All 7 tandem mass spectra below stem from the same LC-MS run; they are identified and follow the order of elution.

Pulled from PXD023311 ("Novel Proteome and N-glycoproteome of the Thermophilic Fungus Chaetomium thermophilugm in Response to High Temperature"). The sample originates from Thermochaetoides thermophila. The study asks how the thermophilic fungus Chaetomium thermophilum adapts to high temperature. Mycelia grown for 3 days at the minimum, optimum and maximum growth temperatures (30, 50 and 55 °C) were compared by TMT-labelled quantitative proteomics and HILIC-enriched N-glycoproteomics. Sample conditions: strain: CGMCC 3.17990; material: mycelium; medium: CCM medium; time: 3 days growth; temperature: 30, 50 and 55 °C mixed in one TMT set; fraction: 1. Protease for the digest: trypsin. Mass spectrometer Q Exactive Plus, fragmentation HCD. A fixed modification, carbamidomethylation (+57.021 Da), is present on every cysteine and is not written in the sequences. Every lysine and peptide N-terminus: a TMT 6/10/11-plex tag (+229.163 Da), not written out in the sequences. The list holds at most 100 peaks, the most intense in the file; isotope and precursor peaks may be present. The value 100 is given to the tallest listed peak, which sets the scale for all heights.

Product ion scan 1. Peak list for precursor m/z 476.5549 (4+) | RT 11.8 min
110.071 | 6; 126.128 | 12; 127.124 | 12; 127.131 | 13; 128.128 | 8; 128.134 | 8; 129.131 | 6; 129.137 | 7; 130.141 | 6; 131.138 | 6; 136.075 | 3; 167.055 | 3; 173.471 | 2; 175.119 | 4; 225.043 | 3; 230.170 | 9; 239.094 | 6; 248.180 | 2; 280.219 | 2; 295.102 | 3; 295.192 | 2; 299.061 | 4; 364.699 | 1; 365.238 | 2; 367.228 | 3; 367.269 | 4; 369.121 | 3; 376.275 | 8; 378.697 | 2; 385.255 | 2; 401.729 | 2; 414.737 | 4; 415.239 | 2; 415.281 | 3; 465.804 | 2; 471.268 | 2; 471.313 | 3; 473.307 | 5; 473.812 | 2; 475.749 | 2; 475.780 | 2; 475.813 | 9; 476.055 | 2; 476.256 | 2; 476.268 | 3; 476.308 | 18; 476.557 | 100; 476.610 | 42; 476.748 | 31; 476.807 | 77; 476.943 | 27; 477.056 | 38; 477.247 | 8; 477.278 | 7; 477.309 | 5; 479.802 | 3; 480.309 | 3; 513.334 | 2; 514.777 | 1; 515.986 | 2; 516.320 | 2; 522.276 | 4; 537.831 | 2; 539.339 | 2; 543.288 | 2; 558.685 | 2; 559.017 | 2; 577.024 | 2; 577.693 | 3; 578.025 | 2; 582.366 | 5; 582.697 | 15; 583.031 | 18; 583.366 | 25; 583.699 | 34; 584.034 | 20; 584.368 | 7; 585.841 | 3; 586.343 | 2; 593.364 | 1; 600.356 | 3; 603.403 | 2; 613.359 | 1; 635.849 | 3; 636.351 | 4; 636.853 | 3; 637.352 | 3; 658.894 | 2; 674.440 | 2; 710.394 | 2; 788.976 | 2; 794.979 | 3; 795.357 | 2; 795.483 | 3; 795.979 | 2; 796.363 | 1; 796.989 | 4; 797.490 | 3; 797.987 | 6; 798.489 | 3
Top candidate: KLEEPDKK (prob. 90%)
Fragment annotation: 476.557 precursor⁴⁺, 476.807 precursor⁴⁺ isotope, 477.056 precursor⁴⁺ 2nd isotope, 127.131 reporter, 126.128 reporter, 127.124 reporter, 230.170 intact tag, 128.134 reporter, 128.128 reporter, 376.275 y(1), 129.137 reporter, 129.131 reporter, 131.138 reporter, 130.141 reporter, 477.309 precursor⁴⁺ 3rd isotope, 473.307 y(4)²⁺, 367.269 y(2)²⁺, 585.841 b(6)²⁺, 479.802 b(4)²⁺, 415.281 b(3)²⁺, 586.343 b(6)²⁺ isotope, 658.894 y(7)²⁺, 473.812 y(4)²⁺ isotope, 537.831 y(5)²⁺

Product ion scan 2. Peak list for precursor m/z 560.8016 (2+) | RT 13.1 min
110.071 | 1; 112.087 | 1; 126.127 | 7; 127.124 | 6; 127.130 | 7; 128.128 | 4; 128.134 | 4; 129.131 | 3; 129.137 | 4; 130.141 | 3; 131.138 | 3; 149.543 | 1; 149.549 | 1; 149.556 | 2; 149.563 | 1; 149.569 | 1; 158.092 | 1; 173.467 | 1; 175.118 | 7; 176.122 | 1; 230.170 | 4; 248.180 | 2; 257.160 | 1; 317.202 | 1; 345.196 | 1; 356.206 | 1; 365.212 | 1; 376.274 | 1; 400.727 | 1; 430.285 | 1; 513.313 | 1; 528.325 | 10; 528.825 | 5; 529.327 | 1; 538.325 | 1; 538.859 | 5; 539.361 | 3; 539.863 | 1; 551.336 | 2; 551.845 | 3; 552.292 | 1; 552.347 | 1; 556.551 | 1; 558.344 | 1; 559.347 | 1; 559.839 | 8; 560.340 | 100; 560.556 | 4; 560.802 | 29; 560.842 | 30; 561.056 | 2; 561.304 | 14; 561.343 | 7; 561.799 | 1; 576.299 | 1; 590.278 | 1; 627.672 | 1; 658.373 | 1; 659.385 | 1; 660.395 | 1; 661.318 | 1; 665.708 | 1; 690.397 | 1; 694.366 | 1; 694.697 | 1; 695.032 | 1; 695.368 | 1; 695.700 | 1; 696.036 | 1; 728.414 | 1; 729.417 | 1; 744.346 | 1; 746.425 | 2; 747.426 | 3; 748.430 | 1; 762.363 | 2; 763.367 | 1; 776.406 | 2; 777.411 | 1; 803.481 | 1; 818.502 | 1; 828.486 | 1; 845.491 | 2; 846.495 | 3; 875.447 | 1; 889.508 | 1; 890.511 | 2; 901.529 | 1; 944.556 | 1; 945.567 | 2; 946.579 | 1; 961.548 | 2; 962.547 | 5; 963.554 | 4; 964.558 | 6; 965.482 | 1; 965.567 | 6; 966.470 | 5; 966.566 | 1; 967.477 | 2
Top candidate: DMNATLAR (prob. 99%)
Fragment annotation: 560.802 precursor²⁺, 561.304 precursor²⁺ isotope, 127.130 reporter, 175.118 y(1), 126.127 reporter, 127.124 reporter, 230.170 intact tag, 128.128 reporter, 129.137 reporter, 128.134 reporter, 131.138 reporter, 130.141 reporter, 129.131 reporter, 762.363 b(5), 776.406 y(7), 257.160 y(5)-H2O²⁺, 875.447 b(6), 317.202 a(1), 661.318 b(4), 158.092 y(1)-NH3, 590.278 b(3), 552.292 precursor-NH3²⁺, 176.122 y(1) isotope, 744.346 b(5)-H2O, 513.313 y(5)-H2O, 777.411 y(7) isotope, 345.196 b(1), 763.367 b(5) isotope, 112.087 imm(R-NH3)

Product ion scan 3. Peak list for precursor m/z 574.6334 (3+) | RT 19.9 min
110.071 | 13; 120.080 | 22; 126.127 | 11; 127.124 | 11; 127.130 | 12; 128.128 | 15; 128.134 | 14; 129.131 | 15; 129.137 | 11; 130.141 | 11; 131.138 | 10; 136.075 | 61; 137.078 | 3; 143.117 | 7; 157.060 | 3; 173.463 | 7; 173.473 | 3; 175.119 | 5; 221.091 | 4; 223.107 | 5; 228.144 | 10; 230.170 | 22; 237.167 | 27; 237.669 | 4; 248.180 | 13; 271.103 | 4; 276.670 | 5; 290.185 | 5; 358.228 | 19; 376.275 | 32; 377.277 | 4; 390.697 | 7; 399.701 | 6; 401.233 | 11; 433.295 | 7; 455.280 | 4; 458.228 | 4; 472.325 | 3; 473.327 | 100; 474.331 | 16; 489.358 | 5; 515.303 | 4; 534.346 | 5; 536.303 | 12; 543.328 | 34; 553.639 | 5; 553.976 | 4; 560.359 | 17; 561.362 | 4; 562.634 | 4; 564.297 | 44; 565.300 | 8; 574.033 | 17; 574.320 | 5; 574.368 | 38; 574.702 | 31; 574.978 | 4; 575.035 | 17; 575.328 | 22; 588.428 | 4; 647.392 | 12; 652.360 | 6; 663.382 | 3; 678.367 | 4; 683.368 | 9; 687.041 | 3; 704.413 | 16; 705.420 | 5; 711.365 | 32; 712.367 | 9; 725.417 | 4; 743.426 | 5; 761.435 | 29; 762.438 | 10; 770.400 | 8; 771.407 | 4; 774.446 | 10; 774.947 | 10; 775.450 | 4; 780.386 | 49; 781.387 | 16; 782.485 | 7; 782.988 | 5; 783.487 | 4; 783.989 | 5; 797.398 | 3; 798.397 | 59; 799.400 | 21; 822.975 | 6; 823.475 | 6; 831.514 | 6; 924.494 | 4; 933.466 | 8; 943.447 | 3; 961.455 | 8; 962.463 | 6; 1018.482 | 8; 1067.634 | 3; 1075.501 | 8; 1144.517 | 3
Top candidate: GNYFSYGGSSPK (prob. 99%)
Fragment annotation: 473.327 y(2), 136.075 imm(Y), 798.397 b(5), 780.386 b(5)-H2O, 564.297 b(3), 543.328 y(3)-NH3, 711.365 b(4), 376.275 y(1), 761.435 y(6), 237.167 y(2)²⁺, 120.080 imm(F), 230.170 intact tag, 799.400 b(5) isotope, 560.359 y(3), 474.331 y(2) isotope, 704.413 y(5), 781.387 b(5)-H2O isotope, 129.131 reporter, 128.128 reporter, 128.134 reporter, 536.303 a(3), 127.130 reporter, 647.392 y(4), 130.141 reporter, 129.137 reporter, 126.127 reporter, 401.233 b(2), 127.124 reporter, 762.438 y(6) isotope, 131.138 reporter, 712.367 b(4) isotope, 683.368 a(4), 1018.482 b(7), 961.455 b(6), 770.400 a(5), 933.466 a(6), 1075.501 b(8), 565.300 b(3) isotope, 962.463 b(6) isotope, 743.426 y(6)-H2O, 705.420 y(5) isotope, 561.362 y(3) isotope, 237.669 y(2)²⁺ isotope, 377.277 y(1) isotope, 221.091 int YG, 924.494 y(7), 771.407 a(5) isotope, 943.447 b(6)-H2O, 1144.517 b(9)-H2O, 137.078 imm(Y) isotope

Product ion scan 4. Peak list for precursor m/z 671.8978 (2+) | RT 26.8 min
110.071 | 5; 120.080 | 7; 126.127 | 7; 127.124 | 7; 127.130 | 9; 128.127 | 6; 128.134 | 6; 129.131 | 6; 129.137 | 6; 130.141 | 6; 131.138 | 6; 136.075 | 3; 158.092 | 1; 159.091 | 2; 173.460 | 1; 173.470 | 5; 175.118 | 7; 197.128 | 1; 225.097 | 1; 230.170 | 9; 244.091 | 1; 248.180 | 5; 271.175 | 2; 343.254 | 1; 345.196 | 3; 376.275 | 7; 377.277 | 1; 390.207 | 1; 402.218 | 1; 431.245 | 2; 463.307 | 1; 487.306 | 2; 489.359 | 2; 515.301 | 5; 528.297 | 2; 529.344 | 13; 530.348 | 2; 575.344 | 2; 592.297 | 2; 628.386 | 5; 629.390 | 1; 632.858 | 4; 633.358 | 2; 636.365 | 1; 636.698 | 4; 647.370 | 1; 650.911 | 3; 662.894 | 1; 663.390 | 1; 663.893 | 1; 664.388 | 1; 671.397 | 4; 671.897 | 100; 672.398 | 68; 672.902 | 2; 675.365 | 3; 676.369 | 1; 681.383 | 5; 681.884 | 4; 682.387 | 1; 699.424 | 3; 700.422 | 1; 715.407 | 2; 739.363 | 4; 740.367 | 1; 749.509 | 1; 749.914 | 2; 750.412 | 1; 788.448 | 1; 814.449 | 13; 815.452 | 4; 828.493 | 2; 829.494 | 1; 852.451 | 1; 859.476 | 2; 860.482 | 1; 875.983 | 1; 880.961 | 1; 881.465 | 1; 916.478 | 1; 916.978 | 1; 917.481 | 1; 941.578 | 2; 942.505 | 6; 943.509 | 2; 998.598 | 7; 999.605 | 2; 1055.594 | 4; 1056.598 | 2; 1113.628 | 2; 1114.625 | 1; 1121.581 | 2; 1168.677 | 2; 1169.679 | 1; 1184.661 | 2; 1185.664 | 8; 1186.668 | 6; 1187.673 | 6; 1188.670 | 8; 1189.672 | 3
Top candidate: DGLIADQLLR (prob. 99%)
Fragment annotation: 671.897 precursor²⁺, 672.398 precursor²⁺ isotope, 814.449 b(6), 529.344 y(4), 230.170 intact tag, 127.130 reporter, 175.118 y(1), 127.124 reporter, 126.127 reporter, 998.598 y(9), 130.141 reporter, 942.505 b(7), 129.131 reporter, 129.137 reporter, 128.127 reporter, 128.134 reporter, 131.138 reporter, 628.386 b(4), 515.301 b(3), 815.452 b(6) isotope, 1055.594 b(8), 345.196 b(1), 699.424 b(5), 999.605 y(9) isotope, 672.902 precursor²⁺ 2nd isotope, 715.407 y(6), 943.509 b(7) isotope, 1168.677 b(9), 1056.598 b(8) isotope, 828.493 y(7), 530.348 y(4) isotope, 271.175 y(2)-NH3, 487.306 a(3), 941.578 y(8), 402.218 b(2), 158.092 y(1)-NH3, 663.390 precursor-NH3²⁺, 629.390 b(4) isotope, 662.894 precursor-H2O²⁺, 700.422 b(5) isotope, 663.893 precursor-NH3²⁺ isotope, 829.494 y(7) isotope, 1169.679 b(9) isotope

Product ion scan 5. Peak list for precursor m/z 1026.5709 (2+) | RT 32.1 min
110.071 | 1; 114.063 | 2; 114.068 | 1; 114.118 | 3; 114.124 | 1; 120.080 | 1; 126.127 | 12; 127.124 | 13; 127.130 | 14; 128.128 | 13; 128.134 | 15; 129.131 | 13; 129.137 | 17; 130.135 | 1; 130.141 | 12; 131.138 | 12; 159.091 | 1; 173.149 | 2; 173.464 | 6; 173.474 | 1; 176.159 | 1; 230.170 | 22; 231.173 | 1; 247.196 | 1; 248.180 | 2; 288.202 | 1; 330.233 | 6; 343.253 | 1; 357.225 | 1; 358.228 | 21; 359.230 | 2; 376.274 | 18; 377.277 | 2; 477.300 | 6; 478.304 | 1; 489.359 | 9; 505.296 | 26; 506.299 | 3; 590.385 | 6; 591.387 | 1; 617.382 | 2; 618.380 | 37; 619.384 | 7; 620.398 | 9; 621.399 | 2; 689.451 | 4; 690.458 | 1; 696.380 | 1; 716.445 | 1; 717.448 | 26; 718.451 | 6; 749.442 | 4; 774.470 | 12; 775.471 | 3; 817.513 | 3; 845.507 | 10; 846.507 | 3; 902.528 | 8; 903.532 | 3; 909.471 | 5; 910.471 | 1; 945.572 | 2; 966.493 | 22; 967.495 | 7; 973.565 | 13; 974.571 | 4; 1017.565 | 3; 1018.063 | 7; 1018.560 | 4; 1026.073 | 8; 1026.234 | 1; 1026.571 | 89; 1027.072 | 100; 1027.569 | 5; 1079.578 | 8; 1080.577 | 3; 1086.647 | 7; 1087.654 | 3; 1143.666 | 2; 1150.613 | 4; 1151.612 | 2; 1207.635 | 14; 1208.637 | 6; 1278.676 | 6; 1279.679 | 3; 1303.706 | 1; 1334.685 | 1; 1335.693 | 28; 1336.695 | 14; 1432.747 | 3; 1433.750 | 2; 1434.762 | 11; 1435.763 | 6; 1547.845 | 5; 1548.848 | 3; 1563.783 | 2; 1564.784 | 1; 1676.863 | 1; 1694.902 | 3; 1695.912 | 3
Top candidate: QFLVGAGAIGCEMLK (prob. 99%)
Fragment annotation: 1027.072 precursor²⁺ isotope, 1026.571 precursor²⁺, 618.380 b(3), 1335.693 y(11), 505.296 b(2), 717.448 b(4), 966.493 y(6), 230.170 intact tag, 358.228 b(1), 376.274 y(1), 129.137 reporter, 128.134 reporter, 1207.635 y(9), 1336.695 y(11) isotope, 127.130 reporter, 129.131 reporter, 127.124 reporter, 973.565 b(8), 128.128 reporter, 131.138 reporter, 126.127 reporter, 130.141 reporter, 774.470 b(5), 1434.762 y(12), 845.507 b(6), 620.398 y(3), 489.359 y(2), 1079.578 y(7), 902.528 b(7), 619.384 b(3) isotope, 1018.063 precursor-NH3²⁺, 1086.647 b(9), 967.495 y(6) isotope, 330.233 a(1), 718.451 b(4) isotope, 1278.676 y(10), 1208.637 y(9) isotope, 590.385 a(3), 477.300 a(2), 1435.763 y(12) isotope, 1027.569 precursor²⁺ 2nd isotope, 909.471 y(5), 1547.845 y(13), 974.571 b(8) isotope, 749.442 y(4), 1150.613 y(8), 1018.560 precursor-NH3²⁺ isotope, 689.451 a(4), 506.299 b(2) isotope, 1087.654 b(9) isotope, 1080.577 y(7) isotope, 1548.848 y(13) isotope, 817.513 a(6), 1279.679 y(10) isotope, 846.507 b(6) isotope, 775.471 b(5) isotope, 903.532 b(7) isotope, 1432.747 b(12), 1695.912 y(14) isotope, 1694.902 y(14), 1017.565 precursor-H2O²⁺, 1433.750 b(12) isotope, 1151.612 y(8) isotope, 1143.666 b(10), 1563.783 b(13), 377.277 y(1) isotope, 945.572 a(8), 359.230 b(1) isotope, 621.399 y(3) isotope, 591.387 a(3) isotope, 910.471 y(5) isotope, 478.304 a(2) isotope, 231.173 intact tag isotope, 1303.706 b(11), 690.458 a(4) isotope, 130.135 reporter, 1676.863 b(14), 120.080 imm(F), 1564.784 b(13) isotope

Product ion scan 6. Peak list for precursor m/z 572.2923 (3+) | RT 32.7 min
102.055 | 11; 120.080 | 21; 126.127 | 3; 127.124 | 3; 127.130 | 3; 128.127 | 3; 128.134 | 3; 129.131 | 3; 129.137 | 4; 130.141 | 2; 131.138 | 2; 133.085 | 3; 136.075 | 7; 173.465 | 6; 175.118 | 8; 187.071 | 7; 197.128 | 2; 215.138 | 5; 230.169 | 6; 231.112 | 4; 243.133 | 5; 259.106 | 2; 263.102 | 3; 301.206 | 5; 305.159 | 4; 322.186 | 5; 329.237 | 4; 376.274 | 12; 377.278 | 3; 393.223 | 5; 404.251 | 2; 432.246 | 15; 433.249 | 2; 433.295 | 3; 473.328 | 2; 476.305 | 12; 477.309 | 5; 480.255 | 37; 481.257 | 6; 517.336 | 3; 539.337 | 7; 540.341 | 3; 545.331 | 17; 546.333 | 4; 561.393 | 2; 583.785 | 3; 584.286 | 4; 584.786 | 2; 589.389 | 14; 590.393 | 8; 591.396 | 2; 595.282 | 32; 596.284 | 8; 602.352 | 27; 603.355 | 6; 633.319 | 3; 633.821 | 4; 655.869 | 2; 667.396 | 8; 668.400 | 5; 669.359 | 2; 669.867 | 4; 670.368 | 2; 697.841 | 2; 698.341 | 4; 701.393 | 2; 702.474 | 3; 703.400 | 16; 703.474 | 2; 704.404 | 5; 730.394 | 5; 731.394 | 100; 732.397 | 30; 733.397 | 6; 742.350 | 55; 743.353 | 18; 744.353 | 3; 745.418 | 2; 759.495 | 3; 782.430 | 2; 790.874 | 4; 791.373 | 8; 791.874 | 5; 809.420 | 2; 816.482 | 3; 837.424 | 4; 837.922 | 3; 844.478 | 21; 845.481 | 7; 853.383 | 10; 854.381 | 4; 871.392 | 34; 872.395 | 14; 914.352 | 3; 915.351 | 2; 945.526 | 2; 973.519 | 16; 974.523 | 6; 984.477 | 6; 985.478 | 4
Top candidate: AMLGELEFDSAFR (prob. 99%)
Fragment annotation: 731.394 b(5), 742.350 y(6), 480.255 y(4), 871.392 y(7), 595.282 y(5), 732.397 b(5) isotope, 602.352 b(4), 844.478 b(6), 120.080 imm(F), 743.353 y(6) isotope, 545.331 b(3), 703.400 a(5), 973.519 b(7), 432.246 b(2), 872.395 y(7) isotope, 102.055 imm(E), 853.383 y(7)-H2O, 596.284 y(5) isotope, 175.118 y(1), 187.071 int GE, 845.481 b(6) isotope, 984.477 y(8), 481.257 y(4) isotope, 230.169 intact tag, 974.523 b(7) isotope, 603.355 b(4) isotope, 733.397 b(5) 2nd isotope, 243.133 int EL, 704.404 a(5) isotope, 301.206 b(1), 215.138 int EL-CO, 322.186 y(2), 393.223 y(3), 305.159 y(2)-NH3, 854.381 y(7)-H2O isotope, 546.333 b(3) isotope, 129.137 reporter, 985.478 y(8) isotope, 126.127 reporter, 127.130 reporter, 127.124 reporter, 129.131 reporter, 128.134 reporter, 128.127 reporter, 744.353 y(6) 2nd isotope, 517.336 a(3), 816.482 a(6), 263.102 int FD, 130.141 reporter, 131.138 reporter, 433.249 b(2) isotope, 404.251 a(2), 945.526 a(7)

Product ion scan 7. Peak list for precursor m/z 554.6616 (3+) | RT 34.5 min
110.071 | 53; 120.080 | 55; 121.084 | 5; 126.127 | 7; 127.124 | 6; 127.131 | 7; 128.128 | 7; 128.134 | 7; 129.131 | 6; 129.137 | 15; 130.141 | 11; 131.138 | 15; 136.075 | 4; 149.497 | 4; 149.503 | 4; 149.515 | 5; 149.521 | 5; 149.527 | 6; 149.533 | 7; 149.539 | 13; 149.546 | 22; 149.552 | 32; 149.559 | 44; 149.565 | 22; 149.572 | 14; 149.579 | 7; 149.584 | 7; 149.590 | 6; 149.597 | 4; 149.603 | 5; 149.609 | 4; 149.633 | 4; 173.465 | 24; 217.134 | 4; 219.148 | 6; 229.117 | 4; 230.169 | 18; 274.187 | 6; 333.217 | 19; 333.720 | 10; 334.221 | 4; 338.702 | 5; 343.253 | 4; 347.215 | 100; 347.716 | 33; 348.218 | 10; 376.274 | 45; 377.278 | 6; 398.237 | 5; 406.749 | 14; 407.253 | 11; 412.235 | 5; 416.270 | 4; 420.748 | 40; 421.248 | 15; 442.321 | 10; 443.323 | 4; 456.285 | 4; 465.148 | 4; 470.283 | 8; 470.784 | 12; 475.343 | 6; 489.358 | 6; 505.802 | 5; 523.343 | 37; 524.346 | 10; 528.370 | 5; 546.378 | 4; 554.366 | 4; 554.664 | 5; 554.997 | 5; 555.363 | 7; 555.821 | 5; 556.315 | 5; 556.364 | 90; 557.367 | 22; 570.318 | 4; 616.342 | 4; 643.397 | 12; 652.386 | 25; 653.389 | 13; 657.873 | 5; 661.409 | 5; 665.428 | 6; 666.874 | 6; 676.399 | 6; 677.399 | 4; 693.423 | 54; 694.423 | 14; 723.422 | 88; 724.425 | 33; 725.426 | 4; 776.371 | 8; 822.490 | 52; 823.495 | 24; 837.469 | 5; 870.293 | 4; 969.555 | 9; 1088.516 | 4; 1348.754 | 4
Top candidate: LVNHFVAEFK (prob. 99%)
Fragment annotation: 347.215 b(4)²⁺, 556.364 b(3), 723.422 y(4), 120.080 imm(F), 693.423 b(4), 110.071 imm(H), 822.490 y(5), 376.274 y(1), 420.748 b(5)²⁺, 523.343 y(2), 724.425 y(4) isotope, 347.716 b(4)²⁺ isotope, 652.386 y(3), 823.495 y(5) isotope, 557.367 b(3) isotope, 230.169 intact tag, 129.137 reporter, 421.248 b(5)²⁺ isotope, 131.138 reporter, 694.423 b(4) isotope, 653.389 y(3) isotope, 130.141 reporter, 348.218 b(4)²⁺ 2nd isotope, 524.346 y(2) isotope, 442.321 b(2), 969.555 y(6), 470.283 b(6)²⁺, 128.134 reporter, 127.131 reporter, 128.128 reporter, 126.127 reporter, 676.399 b(4)-NH3, 127.124 reporter, 665.428 a(4), 129.131 reporter, 377.278 y(1) isotope, 338.702 b(4)-NH3²⁺, 528.370 a(3), 554.664 precursor³⁺, 554.997 precursor³⁺ isotope, 505.802 b(7)²⁺, 121.084 imm(F) isotope, 412.235 b(5)-NH3²⁺, 725.426 y(4) 2nd isotope, 443.323 b(2) isotope, 677.399 b(4)-NH3 isotope, 343.253 b(1), 570.318 b(8)²⁺